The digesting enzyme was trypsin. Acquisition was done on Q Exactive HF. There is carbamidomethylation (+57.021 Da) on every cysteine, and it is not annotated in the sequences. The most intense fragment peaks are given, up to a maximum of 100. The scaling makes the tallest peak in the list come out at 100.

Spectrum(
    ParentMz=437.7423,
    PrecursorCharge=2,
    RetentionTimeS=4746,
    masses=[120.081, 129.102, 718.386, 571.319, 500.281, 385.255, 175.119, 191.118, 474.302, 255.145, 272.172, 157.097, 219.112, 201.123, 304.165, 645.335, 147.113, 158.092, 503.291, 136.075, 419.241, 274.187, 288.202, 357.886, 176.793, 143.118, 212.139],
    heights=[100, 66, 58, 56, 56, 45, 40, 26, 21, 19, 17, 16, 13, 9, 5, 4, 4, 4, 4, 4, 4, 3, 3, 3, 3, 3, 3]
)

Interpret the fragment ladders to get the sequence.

Taking the precursor at m/z 437.7423 with its charge of 2+, we get a neutral mass of 873.470 Da.

y ions read from the C-terminal end; the starting point is water plus a proton (19.018):
y1 175.119: +156.101 = R
y2 272.172: +97.053 = P
y3 385.255: +113.083 = L/I
y4 500.281: +115.026 = D
y5 571.319: +71.038 = A
y6 718.386: +147.067 = F
From the end of the y ladder to the whole peptide (MH+): 156.09 = a gap that may be R, or G + V (this step gives no order)

From a start of one proton (1.007), the b ions read from the N-terminal end:
b(n) 157.097: +156.090 = a gap that may be R, or G + V (this step gives no order)
b(n) 304.165: +147.068 = F

From these steps alone: [156.090 Da]FADLPR. L stands for leucine or isoleucine, which have the same mass.

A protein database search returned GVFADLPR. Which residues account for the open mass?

- GV: calculated 156.090, observed 156.090
The peptide's calculated mass is 873.471 Da.

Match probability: 99%
Marked peaks: 120.081 imm(F), 129.102 a2, 157.097 b2, 158.092 y1-NH3, 175.119 y1, 191.118 int. FA-CO, 219.112 int. FA, 255.145 y2-NH3, 272.172 y2, 304.165 b3, 385.255 y3, 500.281 y4, 571.319 y5, 718.386 y6